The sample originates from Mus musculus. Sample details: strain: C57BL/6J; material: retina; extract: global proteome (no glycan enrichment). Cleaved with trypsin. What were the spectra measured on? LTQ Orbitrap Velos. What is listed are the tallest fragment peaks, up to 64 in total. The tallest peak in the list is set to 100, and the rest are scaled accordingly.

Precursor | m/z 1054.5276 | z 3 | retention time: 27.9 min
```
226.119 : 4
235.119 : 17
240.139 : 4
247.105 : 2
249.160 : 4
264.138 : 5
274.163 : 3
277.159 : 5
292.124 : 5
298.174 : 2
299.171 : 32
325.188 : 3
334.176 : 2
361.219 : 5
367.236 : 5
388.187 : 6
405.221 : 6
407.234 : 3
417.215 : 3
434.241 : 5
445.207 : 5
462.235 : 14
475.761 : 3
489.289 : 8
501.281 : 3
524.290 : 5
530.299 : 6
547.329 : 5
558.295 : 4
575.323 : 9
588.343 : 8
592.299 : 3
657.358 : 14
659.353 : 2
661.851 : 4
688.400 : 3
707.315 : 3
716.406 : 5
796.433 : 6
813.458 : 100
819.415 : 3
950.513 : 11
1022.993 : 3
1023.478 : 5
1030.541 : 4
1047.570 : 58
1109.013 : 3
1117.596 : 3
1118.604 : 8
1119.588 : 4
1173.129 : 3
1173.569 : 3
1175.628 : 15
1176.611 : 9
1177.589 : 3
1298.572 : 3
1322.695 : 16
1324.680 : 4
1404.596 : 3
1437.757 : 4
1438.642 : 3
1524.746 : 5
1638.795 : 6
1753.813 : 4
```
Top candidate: GLQYLLEKGDYKDNSDFGAPHPQVQSVR (confidence 0.99)
Chemical formula: C140H213N39O45 | Calculated monoisotopic mass: 3160.5578 Da | Precursor mass error: +1.0 ppm | Share of listed intensity explained: 73% | Protein: Beta-crystallin B2 (Crybb2, P62696) | Neutral mass: 3160.561 Da | Order not shown by the fragments: G1-Q3, E7-K8, G9-D10, Y11-K12, S15-D16, V24-Q25, S26-R28
Matched peaks:
361.219	y_3 +SVR
588.343	y_5 +VQ
716.406	y_6 +Q
813.458	y_7 +P
407.234	y_7++
950.513	y_8 +H
475.761	y_8++
1047.570	y_9 +P
524.290	y_9++
1118.604	y_10 +A
1175.628	y_11 +G
1322.695	y_12 +F
661.851	y_12++
1524.746	y_14 +SD
1638.795	y_15 +N
1753.813	y_16 +D
1022.993	y_18++ +YK
1109.013	y_20++ +GD
299.171	b_3 +GLQ
462.235	b_4 +Y
575.323	b_5 +L
688.400	b_6 +L
1117.596	b_10
819.415	b_14++
796.433	y_7-NH3
1030.541	y_9-NH3
445.207	b_4-NH3
558.295	b_5-NH3
434.241	a_4
226.119	PQ internal
235.119	PH internal
325.188	PQV internal